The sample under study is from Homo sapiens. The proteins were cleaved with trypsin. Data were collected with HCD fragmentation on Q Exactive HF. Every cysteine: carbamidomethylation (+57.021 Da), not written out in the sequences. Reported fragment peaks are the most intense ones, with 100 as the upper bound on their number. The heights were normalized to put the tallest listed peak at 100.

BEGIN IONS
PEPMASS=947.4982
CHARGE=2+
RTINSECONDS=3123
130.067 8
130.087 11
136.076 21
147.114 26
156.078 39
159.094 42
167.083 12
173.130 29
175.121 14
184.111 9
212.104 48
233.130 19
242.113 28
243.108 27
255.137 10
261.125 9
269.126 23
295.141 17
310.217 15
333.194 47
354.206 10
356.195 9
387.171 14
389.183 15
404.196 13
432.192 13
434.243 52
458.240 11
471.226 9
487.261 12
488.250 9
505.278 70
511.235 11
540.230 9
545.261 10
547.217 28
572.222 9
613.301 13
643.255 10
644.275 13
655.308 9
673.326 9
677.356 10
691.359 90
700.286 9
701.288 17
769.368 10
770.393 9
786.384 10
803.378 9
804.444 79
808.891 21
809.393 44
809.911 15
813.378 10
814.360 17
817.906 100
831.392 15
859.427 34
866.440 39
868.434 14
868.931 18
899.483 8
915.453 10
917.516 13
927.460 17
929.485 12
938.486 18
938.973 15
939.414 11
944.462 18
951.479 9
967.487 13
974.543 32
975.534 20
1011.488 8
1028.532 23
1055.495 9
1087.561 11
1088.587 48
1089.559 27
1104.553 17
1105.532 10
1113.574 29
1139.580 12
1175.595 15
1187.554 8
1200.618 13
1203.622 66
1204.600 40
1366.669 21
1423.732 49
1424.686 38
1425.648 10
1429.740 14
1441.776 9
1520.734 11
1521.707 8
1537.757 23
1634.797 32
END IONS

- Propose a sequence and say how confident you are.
  LTLYDIAHTPGVAADLSH (confidence 0.99)

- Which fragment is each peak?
  1423.732 b14, 156.078 y1, 866.440 y9, 243.108 y2, 1028.532 b9, 136.076 immonium Y, 938.486 precursor-H2O^2, 1104.553 y11, 938.973 precursor-NH3^2, 1175.595 y12, 310.217 b3-H2O, 967.487 y10, 613.301 y6, 356.195 y3, 471.226 y4

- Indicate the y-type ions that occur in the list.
  y1, y2, y3, y4, y6, y9, y10, y11 and y12.

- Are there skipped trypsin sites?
  Zero missed sites.

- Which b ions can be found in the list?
  b9 and b14.

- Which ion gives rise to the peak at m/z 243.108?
  m/z 243.108 = y2; the last 2 residues (SH), charge 1+.